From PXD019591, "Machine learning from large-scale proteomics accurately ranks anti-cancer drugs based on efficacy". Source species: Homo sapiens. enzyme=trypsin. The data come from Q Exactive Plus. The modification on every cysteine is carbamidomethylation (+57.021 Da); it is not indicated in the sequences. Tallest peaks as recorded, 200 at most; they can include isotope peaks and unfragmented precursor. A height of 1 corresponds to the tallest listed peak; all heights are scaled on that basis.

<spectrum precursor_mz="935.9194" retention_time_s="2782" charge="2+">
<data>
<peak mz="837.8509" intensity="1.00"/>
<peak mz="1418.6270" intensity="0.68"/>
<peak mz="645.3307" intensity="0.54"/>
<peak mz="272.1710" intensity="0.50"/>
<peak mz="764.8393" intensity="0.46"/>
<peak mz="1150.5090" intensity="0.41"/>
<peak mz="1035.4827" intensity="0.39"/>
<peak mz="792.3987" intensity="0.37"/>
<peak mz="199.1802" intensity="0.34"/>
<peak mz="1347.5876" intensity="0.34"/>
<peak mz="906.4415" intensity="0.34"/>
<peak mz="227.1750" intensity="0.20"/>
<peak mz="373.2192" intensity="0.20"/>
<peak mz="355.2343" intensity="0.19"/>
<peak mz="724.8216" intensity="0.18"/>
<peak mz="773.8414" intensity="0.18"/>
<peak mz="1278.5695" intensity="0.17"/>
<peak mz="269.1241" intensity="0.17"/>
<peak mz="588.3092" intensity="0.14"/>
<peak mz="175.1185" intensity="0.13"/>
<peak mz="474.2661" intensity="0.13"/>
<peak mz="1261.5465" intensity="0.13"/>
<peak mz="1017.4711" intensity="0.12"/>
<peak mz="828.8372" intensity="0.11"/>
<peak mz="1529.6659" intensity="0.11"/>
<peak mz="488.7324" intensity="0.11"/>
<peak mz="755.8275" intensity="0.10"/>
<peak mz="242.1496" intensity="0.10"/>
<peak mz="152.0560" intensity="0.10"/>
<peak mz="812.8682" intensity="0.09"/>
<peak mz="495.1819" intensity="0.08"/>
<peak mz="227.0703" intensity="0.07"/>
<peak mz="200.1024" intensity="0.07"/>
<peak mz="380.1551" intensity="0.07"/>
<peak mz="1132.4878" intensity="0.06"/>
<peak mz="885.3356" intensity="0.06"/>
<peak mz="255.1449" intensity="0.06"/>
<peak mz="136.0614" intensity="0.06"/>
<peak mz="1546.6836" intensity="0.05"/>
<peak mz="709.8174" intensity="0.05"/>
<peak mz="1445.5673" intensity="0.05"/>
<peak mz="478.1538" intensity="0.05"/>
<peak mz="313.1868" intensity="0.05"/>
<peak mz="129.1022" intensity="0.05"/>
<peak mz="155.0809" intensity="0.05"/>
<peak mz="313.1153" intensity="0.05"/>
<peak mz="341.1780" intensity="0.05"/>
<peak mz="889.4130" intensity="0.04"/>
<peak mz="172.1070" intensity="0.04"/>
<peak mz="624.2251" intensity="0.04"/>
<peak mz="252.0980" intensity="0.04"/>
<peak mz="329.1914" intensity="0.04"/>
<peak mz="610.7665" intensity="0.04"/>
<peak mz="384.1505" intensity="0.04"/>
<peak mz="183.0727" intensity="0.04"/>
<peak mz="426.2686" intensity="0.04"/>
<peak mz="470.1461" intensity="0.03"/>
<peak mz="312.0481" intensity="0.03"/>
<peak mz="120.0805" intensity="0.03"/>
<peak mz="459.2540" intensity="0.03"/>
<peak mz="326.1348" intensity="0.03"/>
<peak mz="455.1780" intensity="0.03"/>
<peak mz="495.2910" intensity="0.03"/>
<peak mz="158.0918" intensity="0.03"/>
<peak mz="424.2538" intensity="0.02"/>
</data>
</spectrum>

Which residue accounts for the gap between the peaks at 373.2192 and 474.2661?
Measured gap 101.0469 versus residue mass 101.0477: a match to threonine (T).

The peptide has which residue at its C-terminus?
Arginine (R).

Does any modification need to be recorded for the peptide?
Yes, modified as follows: phosphorylation on S5.

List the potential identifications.
LLQAS(+79.97)QDENFGNTTPR - 99%

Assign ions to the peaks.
{"1418.63": "y13-98", "645.33": "y6", "272.17": "y2", "1150.51": "y10", "1035.48": "y9", "792.40": "y7", "199.18": "a2", "1347.59": "y12-98", "906.44": "y8", "227.18": "b2", "373.22": "y3", "355.23": "b3", "773.84": "y14-98(2+)", "1278.57": "y11", "588.31": "y5", "175.12": "y1", "474.27": "y4", "1261.55": "y11-17", "1017.47": "y9-18", "242.15": "int LQ", "200.10": "int QA", "255.14": "y2-17", "1546.68": "y14-98", "709.82": "y13-98(2+)", "1445.57": "y12", "313.19": "int LQA", "889.41": "y8-17", "172.11": "int QA-28", "426.27": "b4", "120.08": "immonium F", "495.29": "b5-98", "158.09": "y1-17"}

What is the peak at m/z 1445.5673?
It is y12 at m/z 1445.5673: the last 12 residues (SQDENFGNTTPR), charge 1+.

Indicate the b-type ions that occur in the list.
b2, b3 and b4.

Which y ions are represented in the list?
y1, y2, y3, y4, y5, y6, y7, y8, y9, y10, y11 and y12.

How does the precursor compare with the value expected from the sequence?
Computed m/z 935.9202, giving -0.8 ppm error.